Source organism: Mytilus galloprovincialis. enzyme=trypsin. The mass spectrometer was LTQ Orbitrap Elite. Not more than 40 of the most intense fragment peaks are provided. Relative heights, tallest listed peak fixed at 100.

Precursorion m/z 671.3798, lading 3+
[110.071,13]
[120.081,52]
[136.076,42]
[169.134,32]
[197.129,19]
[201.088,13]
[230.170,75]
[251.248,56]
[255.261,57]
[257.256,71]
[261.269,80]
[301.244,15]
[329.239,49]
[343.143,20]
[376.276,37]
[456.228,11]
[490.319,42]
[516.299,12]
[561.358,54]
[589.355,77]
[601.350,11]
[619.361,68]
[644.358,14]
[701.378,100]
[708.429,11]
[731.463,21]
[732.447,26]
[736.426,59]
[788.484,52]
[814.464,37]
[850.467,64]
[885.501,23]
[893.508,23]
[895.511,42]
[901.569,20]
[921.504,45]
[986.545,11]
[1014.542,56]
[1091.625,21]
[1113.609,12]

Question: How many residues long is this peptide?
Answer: The peptide has 13 residues.

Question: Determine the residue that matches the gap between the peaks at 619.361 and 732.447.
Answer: The distance between the peaks is 113.086, which fits the residue mass of leucine or isoleucine (L/I), 113.084.

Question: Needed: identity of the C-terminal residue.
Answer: Lysine (K).

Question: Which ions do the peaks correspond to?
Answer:
- y1 +K[+229.1629], 376.28
- y2 +N, 490.32
- y3 +E, 619.36
- y4 +L, 732.45
- y5 +Y, 895.51
- y7 +PV, 1091.63
- b1 +[+229.1629]-V, 329.24
- b3 +PY, 589.36
- b4 +F, 736.43
- b5 +N, 850.47
- b6 +A, 921.50
- y3-H2O, 601.35
- a1, 301.24
- a3, 561.36
- a4, 708.43
- a6, 893.51
- PV-CO internal, 169.13
- PV internal, 197.13
- F immonium, 120.08
- Y immonium, 136.08
- intact tag, 230.17

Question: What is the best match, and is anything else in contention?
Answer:
  [+229.1629]-VPYFNAPVYLENK[+229.1629] [confident, 99%]